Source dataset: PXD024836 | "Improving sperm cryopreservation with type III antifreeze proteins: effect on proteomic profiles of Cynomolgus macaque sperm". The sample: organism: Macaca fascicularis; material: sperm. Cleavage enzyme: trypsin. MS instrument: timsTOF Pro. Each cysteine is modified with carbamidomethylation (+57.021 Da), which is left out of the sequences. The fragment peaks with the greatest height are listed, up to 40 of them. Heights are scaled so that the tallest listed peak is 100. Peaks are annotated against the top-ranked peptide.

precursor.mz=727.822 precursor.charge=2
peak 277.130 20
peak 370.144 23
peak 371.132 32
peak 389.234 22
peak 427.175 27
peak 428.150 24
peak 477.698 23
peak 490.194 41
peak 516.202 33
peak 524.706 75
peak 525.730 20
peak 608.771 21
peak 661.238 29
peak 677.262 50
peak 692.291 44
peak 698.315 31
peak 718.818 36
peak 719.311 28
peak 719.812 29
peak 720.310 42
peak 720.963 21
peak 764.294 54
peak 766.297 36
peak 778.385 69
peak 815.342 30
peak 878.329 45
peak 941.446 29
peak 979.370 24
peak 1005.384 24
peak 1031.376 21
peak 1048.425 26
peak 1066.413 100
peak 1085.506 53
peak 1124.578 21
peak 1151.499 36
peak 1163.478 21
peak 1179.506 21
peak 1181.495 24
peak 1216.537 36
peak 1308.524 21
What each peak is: -
Matches: none found